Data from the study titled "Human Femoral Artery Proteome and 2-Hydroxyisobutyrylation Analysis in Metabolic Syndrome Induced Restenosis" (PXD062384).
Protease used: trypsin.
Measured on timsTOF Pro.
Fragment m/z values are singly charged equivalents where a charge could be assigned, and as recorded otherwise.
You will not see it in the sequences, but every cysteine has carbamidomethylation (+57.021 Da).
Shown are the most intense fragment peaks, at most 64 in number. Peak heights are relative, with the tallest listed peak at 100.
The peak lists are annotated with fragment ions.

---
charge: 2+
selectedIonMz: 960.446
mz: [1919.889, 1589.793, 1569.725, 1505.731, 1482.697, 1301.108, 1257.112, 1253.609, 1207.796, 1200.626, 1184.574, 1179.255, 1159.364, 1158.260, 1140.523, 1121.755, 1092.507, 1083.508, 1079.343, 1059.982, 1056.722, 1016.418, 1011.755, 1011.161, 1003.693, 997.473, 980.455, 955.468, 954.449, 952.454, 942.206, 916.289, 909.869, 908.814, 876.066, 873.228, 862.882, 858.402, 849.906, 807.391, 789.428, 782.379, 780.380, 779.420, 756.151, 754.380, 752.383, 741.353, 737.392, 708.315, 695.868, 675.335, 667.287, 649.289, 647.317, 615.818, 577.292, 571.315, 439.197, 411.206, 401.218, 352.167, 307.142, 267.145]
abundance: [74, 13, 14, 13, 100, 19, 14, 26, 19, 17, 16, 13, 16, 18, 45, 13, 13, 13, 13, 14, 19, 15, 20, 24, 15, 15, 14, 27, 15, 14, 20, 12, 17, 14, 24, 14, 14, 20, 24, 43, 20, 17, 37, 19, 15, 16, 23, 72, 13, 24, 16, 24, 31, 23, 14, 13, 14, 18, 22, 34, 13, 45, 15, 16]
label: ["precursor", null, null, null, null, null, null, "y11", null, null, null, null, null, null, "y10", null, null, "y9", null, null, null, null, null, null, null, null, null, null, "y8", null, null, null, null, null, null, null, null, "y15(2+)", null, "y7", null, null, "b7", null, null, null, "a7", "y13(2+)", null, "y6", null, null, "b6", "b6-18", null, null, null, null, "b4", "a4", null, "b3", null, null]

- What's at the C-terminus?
  R (arginine).

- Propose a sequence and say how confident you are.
  GFFSPMLGEFVSETESR
How sure: very high

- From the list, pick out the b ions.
  b3, b4, b6 and b7.

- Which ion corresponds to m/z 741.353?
  m/z 741.353, ion y13(2+), the last 13 residues (PMLGEFVSETESR), charge 2+.